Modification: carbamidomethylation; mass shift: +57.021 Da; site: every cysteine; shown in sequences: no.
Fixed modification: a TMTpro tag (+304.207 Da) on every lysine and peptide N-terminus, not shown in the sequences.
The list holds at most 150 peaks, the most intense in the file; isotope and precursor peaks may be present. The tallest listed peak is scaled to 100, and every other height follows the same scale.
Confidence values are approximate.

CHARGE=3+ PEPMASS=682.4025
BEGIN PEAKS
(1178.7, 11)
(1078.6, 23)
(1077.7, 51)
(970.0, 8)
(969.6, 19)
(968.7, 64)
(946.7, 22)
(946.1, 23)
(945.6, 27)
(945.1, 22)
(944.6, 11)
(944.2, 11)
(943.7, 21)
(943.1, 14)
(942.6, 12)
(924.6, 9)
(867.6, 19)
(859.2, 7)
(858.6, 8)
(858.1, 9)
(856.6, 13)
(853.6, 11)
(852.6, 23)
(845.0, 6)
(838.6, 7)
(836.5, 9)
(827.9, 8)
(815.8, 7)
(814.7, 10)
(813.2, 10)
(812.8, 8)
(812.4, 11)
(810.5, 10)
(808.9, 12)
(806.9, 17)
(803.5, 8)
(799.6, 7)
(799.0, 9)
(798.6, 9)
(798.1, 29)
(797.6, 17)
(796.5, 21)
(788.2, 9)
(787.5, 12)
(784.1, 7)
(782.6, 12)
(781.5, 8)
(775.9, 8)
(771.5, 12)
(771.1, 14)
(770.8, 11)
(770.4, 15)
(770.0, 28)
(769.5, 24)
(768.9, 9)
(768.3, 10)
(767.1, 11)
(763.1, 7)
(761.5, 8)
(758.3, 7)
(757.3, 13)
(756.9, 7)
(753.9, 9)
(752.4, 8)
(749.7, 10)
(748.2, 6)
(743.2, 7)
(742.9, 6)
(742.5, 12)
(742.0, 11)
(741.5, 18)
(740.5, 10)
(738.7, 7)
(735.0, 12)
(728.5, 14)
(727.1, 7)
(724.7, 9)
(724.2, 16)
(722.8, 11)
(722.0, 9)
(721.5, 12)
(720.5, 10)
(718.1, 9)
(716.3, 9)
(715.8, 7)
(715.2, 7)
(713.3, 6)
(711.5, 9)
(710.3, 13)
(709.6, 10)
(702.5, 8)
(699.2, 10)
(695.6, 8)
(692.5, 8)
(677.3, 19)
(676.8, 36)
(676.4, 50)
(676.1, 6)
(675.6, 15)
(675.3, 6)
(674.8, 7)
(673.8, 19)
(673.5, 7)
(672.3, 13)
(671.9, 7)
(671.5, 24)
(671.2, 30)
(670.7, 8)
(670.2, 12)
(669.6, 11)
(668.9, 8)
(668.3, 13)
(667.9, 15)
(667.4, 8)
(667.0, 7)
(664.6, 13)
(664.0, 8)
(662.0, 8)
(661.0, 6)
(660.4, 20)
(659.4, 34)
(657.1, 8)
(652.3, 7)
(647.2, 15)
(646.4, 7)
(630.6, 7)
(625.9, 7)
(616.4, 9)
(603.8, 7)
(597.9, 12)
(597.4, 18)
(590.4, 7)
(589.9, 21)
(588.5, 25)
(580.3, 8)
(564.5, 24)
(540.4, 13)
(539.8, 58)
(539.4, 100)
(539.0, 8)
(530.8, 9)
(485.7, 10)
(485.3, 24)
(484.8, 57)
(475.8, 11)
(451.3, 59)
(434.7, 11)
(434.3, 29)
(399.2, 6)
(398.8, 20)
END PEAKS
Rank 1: GIIAHATPQCQIK
How sure: 0.99
Alternative assignments: none
Mods: only the fixed ones; Theoretical neutral mass: 2044.1749 Da; Error: +5.3 ppm; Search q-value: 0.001; Order not shown by the fragments: G1-I3, P8-Q9
Annotation: 451.3 y1, 484.8 b7 2+, 539.4 y6 2+, 564.5 y2, 588.5 b3, 589.9 y7 2+, 597.4 b9 2+, 659.4 b4, 676.4 precursor-H2O 3+, 692.5 y3, 741.5 b11 2+, 796.5 b5, 798.1 b12 2+, 852.6 y4, 853.6 y4 isotope, 867.6 b6, 968.7 b7, 969.6 b7 isotope, 1077.7 y6, 1078.6 y6 isotope, 1178.7 y7

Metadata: The sample was prepared from Macaca mulatta. Recorded for this sample: run type: fraction series; material: seminal fluid; mixed conditions: pre-THC, moderate THC, heavy THC and post-discontinuation samples plus pooled reference. Enzyme used for proteolysis: trypsin. What were the spectra measured on? Orbitrap Fusion. Fragment m/z values are accurate only to about 0.5.